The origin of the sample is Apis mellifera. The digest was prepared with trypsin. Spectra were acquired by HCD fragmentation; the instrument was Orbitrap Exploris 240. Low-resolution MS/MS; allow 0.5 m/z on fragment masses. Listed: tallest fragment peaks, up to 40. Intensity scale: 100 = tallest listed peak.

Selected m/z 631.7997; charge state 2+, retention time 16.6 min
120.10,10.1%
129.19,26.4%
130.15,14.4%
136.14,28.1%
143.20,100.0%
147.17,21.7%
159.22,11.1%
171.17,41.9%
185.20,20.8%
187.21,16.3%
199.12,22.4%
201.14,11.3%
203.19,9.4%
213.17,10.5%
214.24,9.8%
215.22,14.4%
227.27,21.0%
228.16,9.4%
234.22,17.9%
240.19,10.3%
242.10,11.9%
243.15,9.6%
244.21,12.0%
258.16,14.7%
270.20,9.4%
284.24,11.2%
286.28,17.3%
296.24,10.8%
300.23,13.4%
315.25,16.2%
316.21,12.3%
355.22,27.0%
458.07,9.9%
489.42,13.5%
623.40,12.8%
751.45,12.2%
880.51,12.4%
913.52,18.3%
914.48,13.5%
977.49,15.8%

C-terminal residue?
Lysine, symbol K.

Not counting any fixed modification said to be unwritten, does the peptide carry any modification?
Yes, this peptide has oxidation on M8.

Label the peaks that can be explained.
147.17 [y1], 234.22 [y2], 623.40 [y5], 751.45 [y6], 880.51 [y7], 977.49 [y8], 489.42 [y8(2+)], 171.17 [b2], 286.28 [b3], 129.19 [y1-H2O], 143.20 [a2], 258.16 [a3], 355.22 [a4]

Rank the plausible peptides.
1) GIDPEQLM(+15.99)ESK (secure, 99%)